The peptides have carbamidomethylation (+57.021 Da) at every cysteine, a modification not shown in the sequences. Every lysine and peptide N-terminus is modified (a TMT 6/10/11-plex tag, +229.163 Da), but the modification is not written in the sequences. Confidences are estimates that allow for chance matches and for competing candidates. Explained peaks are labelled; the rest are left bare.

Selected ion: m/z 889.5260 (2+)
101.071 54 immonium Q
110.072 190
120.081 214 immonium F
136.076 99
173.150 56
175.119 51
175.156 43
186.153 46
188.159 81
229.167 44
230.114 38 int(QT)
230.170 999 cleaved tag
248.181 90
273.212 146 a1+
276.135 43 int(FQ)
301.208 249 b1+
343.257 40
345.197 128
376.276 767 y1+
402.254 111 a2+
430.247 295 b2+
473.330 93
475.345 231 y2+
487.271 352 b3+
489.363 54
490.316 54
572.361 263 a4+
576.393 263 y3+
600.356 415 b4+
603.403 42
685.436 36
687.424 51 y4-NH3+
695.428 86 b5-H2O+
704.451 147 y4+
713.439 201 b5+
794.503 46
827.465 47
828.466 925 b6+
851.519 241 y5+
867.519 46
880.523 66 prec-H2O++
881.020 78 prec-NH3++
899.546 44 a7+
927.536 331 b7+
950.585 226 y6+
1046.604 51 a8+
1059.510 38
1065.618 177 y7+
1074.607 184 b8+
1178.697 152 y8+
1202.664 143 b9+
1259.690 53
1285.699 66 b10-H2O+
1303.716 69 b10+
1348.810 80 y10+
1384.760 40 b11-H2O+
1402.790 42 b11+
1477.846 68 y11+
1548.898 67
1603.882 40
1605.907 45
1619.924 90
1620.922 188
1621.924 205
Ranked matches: {"AEGILDVFQTVK": "high"}
Mods: only the fixed ones
Chemical formula: C76[13C]8H138N16[15N]2O23
Matched intensity: 80%
Bonds covered: 11 of 11
Source protein: Receptor-type tyrosine-protein phosphatase alpha (PTPRA, P18433)
Taxon: Homo sapiens
Order taken from the database: none

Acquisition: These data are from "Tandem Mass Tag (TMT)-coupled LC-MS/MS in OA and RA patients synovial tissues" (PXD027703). Organism: Homo sapiens. Recorded for this sample: run type: fraction series; material: synovial tissue; mixed groups: rheumatoid arthritis pools and osteoarthritis pools; extract: high pH reversed-phase peptide fraction. Digestion enzyme: trypsin. Recorded with HCD fragmentation (instrument: Q Exactive).